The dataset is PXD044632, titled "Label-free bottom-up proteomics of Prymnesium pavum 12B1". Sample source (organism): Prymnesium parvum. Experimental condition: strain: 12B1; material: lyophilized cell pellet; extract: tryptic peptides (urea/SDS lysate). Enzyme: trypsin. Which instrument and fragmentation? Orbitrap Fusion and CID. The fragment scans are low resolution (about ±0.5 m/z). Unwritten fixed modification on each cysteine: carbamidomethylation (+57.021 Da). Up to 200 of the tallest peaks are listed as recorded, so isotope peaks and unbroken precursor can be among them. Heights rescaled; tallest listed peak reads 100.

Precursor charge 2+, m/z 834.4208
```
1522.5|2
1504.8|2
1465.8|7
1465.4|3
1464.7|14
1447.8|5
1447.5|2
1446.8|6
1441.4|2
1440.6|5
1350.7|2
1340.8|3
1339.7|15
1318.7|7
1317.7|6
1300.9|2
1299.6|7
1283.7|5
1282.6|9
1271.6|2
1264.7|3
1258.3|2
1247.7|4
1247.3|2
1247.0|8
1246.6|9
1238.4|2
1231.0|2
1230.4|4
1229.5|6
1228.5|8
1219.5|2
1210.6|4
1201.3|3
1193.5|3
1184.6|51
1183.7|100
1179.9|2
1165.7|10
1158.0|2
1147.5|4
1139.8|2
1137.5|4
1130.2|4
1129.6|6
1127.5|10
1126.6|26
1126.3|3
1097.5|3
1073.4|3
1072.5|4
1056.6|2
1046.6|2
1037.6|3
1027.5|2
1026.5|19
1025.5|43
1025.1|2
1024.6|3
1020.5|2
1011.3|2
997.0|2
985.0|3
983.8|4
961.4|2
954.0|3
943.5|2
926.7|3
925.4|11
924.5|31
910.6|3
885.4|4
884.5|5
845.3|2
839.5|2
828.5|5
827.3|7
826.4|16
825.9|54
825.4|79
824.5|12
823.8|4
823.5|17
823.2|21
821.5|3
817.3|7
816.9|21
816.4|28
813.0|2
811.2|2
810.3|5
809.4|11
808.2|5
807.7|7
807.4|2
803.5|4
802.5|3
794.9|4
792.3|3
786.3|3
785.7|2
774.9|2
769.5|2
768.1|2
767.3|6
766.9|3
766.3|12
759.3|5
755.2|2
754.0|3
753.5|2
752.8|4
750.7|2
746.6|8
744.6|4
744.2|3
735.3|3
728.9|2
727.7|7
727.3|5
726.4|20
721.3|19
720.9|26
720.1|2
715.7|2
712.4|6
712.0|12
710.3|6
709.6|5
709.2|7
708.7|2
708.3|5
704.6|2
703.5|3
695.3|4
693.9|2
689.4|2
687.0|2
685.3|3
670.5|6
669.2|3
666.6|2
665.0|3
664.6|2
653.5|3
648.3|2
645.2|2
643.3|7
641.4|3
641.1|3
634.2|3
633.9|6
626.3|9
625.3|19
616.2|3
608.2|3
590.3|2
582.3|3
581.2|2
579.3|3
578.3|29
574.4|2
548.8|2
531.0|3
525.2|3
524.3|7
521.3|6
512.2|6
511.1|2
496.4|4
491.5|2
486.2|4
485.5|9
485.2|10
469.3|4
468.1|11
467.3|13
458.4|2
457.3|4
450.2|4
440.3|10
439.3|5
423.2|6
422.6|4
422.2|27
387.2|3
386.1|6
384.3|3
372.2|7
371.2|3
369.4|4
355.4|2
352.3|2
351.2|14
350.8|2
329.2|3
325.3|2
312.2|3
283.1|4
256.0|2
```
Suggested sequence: LNTGVGTTTGGMGVAFGK
ID confidence: 0.99
Precursor error: -4.7 ppm; Intensity explained: 51%; Bonds covered: 14 of 17; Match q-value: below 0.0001; Species: Prymnesium parvum; Precursor neutral mass: 1666.827 Da; Residues the ladder does not order: L1-N2, G11-M12, G17-K18
Ions assigned: b3-NH3 312.2; b3 329.2; y3 351.2; y3 isotope 352.3; y4 422.2; a5 457.3; b5-H2O 467.3; b5 485.2; y5 521.3; b6-H2O 524.3; y6 578.3; y6 isotope 579.3; b7-H2O 625.3; b7 643.3; y16-H2O^2+ 712.0; y16^2+ 720.9; b8-H2O 726.4; y8 766.3; y9 823.5; prec-H2O^2+ 825.4; b10-H2O 884.5; y10 924.5; y10 isotope 925.4; y11 1025.5; y11 isotope 1026.5; b12-H2O 1072.5; y12 1126.6; y12 isotope 1127.5; b13-H2O 1129.6; b13 1147.5; y13-H2O 1165.7; y13 1183.7; y13 isotope 1184.6; b14-H2O 1228.5; b14 1246.6; y14-H2O 1264.7; y14 1282.6; y14 isotope 1283.7; b15-H2O 1299.6; b15 1317.7; y15 1339.7; y15 isotope 1340.8; y16 1440.6; b16-H2O 1446.8; b16 1464.7